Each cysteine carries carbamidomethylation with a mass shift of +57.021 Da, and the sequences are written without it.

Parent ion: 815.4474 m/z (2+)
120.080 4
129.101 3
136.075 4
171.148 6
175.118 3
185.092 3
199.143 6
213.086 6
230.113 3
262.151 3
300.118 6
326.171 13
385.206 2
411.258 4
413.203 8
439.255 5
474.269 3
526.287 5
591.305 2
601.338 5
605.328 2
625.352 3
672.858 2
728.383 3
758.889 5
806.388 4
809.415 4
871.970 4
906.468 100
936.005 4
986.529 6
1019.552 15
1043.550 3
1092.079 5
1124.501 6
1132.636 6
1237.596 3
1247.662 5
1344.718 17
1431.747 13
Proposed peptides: {"VVSPDLLPFASLESR": 0.99}
Mods: none; Calculated monoisotopic mass: 1628.8774 Da; Error: +1.8 ppm; Bonds covered: 10 of 14; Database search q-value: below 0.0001; Order not shown by the fragments: F9-A10, S11-E13
Ion assignments: {"y_1": 175.12, "y_2": 262.15, "y_5": 591.31, "y_7": 809.42, "y_8": 906.47, "y_9": 1019.55, "y_10": 1132.64, "y_11": 1247.66, "y_12": 1344.72, "y_12++": 672.86, "y_13": 1431.75, "b_2": 199.14, "a_2": 171.15, "SP internal": 185.09, "PD internal": 213.09, "SPD internal": 300.12, "PDL internal": 326.17, "SPDL internal": 413.20, "PDLL internal": 439.26, "immonium F": 120.08}

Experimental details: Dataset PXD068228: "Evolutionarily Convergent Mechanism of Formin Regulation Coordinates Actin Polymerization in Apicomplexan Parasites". The sample analysed here came from Toxoplasma gondii ME49. Recorded for this sample: strain: ME49; extract: in-gel tryptic digest. Proteins were subjected to digestion with trypsin. What were the spectra measured on? Orbitrap Eclipse.